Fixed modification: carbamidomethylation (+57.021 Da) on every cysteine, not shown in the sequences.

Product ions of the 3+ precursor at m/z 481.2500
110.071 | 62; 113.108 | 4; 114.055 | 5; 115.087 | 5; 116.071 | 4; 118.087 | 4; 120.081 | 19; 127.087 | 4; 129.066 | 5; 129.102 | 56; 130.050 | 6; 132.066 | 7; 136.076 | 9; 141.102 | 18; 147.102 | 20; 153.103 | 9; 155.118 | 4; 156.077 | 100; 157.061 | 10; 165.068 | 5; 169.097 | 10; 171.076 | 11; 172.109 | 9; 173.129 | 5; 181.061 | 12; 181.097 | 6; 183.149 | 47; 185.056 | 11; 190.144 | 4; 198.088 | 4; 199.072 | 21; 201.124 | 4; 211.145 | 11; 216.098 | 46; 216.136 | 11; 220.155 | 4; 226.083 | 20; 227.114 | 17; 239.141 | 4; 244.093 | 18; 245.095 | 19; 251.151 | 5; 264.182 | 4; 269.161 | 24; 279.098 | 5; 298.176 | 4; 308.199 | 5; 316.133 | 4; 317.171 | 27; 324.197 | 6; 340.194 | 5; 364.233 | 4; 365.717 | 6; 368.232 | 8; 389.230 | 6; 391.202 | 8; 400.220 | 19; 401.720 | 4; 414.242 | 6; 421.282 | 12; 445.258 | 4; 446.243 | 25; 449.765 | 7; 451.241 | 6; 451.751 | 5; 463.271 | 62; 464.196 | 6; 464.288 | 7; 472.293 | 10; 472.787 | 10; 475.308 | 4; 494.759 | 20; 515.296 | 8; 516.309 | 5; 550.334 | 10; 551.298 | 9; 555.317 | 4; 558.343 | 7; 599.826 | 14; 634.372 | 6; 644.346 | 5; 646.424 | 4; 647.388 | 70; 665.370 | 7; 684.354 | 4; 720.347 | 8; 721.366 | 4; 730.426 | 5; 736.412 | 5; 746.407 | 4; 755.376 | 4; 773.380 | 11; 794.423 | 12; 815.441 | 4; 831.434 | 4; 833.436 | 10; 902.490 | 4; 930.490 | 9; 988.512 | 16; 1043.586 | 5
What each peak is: [(156.077, "y1 +H"), (269.161, "y2 +I"), (368.232, "y3 +V"), (515.296, "y4 +F"), (644.346, "y5 +E"), (773.380, "y6 +E"), (451.241, "y7++ +K"), (988.512, "y8 +S"), (494.759, "y8++"), (551.298, "y9++ +I"), (599.826, "y10++ +P"), (400.220, "y10+++"), (244.093, "b2 +NE"), (251.151, "y2-H2O"), (755.376, "y6-H2O"), (226.083, "b2-H2O"), (216.098, "a2"), (721.366, "parent++"), (298.176, "internal-PIS"), (555.317, "internal-PISKE"), (684.354, "internal-PISKEE"), (110.071, "imm(H)"), (120.081, "imm(F)")]
Ranking:
  NEPISKEEFVIH (confidence 99%)
Modifications: none
Calculated monoisotopic mass: 1440.7249 Da
Matched intensity: 35%
Bonds covered: 10 of 11
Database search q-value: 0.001
Source protein: Leucine-rich repeat transmembrane protein FLRT3 (FLRT3, Q9NZU0)
Position in protein: 601-612
Organism: Homo sapiens
Neutral mass: 1440.728 Da
Order not shown by the fragments: N1-E2

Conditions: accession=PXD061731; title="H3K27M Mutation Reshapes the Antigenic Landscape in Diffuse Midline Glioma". The sample comes from Homo sapiens. Cell pellets lysed in CHAPS buffer; HLA-I complexes immunoprecipitated with W6/32 on magnetic protein A beads; acid elution, C18 cleanup, stepwise acetonitrile fractions pooled into three pools; nanoLC C18 90-min gradient, Orbitrap Exploris 480 DDA, HCD. Peptides analyzed as is, no protease digest. Recorded with HCD fragmentation (instrument: Orbitrap Exploris 480).